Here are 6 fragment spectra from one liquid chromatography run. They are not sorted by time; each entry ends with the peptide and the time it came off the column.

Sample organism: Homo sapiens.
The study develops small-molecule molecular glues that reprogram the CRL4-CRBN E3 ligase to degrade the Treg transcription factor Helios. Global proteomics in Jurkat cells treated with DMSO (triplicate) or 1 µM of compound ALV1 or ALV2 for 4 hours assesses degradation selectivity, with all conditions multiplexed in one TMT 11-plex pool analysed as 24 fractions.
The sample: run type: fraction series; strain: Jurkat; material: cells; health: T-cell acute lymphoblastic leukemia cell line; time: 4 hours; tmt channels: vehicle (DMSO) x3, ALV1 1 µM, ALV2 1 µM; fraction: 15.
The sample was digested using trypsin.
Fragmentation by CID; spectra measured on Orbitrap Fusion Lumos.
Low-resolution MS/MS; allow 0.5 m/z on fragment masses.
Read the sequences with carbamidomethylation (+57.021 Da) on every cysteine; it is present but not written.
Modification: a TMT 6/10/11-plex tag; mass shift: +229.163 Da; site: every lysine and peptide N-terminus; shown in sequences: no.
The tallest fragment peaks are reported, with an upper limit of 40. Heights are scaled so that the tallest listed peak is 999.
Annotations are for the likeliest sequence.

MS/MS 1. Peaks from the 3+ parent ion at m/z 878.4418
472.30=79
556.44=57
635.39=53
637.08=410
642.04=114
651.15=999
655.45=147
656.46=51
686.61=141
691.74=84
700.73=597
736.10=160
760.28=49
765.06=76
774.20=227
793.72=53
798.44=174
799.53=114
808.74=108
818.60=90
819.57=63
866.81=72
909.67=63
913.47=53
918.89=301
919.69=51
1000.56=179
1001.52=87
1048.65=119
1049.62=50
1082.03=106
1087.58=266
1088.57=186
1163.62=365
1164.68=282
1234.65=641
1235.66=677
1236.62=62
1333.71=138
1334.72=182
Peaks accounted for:
472.30 y4
635.39 y5
798.44 y6
913.47 y7
1000.56 y8
1087.58 y9
1234.65 y10
1333.71 y11
736.10 y12²⁺
793.72 y13²⁺
556.44 b3
655.45 b4
818.60 b5
1048.65 b7
1163.62 b8
651.15 b9²⁺
700.73 b10²⁺
774.20 b11²⁺
918.89 b14²⁺
642.04 b9-H2O²⁺
765.06 b11-H2O²⁺
808.74 b12-H2O²⁺
909.67 b14-H2O²⁺
656.46 b4 iso1
799.53 y6 iso1
1001.52 y8 iso1
1049.62 b7 iso1
1088.57 y9 iso1
1164.68 b8 iso1
Candidate sequences:
1. LNVVYTEDHVFSSDYYSPLR - 99%
tR = 168.2 min

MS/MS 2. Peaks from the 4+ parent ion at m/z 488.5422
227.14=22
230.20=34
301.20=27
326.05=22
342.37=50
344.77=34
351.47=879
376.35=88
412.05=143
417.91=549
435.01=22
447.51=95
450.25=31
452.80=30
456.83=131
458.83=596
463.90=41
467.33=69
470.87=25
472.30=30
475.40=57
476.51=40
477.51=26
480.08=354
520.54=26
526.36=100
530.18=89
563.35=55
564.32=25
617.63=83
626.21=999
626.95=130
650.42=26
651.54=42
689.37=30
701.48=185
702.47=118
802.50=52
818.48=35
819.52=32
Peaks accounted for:
376.35 y1
475.40 y2
701.48 y4
351.47 y4²⁺
530.18 y5²⁺
651.54 y7²⁺
450.25 b2
563.35 b3
650.42 b4
447.51 b6²⁺
626.21 b7²⁺
564.32 b3 iso1
Candidate sequences:
1. YGISNEKPEVK - 99%
tR = 58.8 min

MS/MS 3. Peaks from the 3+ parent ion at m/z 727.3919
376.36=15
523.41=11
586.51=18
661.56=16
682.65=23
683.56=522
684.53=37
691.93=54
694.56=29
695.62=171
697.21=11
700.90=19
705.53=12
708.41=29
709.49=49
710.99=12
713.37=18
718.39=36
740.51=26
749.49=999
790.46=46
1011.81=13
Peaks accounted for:
586.51 y3
683.56 y4
695.62 y10²⁺
790.46 b5
691.93 b10²⁺
749.49 b11²⁺
740.51 b11-H2O²⁺
684.53 y4 iso1
Candidate sequences:
1. SSQEEVRSYSDPPLK - 99%
tR = 45.8 min

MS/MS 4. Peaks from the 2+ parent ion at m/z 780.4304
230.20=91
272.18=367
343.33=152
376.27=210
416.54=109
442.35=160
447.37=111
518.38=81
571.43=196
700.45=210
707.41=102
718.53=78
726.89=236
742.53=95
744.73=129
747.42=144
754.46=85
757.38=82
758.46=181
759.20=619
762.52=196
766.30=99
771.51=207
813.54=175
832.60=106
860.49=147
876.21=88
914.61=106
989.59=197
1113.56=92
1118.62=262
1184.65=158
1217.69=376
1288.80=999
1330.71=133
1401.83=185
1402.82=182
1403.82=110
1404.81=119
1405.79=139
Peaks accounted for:
272.18 y2
747.42 y7
860.49 y8
989.59 y9
1118.62 y10
1217.69 y11
343.33 b1
442.35 b2
571.43 b3
700.45 b4
813.54 b5
914.61 b6
1288.80 b10
771.51 parent-H2O²⁺
Candidate sequences:
1. LVEELTTSGEPR - 99%
tR = 89.3 min

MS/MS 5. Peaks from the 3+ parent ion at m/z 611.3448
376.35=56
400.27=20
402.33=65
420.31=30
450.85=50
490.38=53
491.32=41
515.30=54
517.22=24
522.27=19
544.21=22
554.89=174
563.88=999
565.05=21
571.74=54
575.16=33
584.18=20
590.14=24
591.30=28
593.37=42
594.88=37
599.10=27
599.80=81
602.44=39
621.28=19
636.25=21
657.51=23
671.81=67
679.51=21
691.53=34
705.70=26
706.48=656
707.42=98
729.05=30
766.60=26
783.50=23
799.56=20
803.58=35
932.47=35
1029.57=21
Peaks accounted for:
376.35 y1
707.42 y4
932.47 y6
1029.57 y7
515.30 y7²⁺
593.37 b3
706.48 b4
803.58 b5
450.85 b6²⁺
729.05 b11²⁺
490.38 b7-H2O²⁺
Candidate sequences:
1. SYLLPPPQTDDK - 99%
tR = 103.5 min

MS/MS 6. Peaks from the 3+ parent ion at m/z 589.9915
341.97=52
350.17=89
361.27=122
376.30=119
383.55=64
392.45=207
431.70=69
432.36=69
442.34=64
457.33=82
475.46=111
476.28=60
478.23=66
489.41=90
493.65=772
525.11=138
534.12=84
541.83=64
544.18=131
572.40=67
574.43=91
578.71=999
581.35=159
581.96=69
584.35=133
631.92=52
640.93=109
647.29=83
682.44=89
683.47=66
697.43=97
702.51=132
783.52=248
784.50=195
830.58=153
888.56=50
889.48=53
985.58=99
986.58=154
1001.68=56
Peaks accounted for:
361.27 y3
702.51 y6
888.56 y7
985.58 y8
493.65 y8²⁺
544.18 y9²⁺
457.33 b2
682.44 b4
783.52 b5
392.45 b5²⁺
534.12 b7²⁺
572.40 y5-NH3
581.35 b8-H2O²⁺
647.29 b9²⁺ or y11-H2O²⁺
584.35 parent-H2O³⁺
Candidate sequences:
1. NLPQTPWIIDGER - 99%
tR = 142.0 min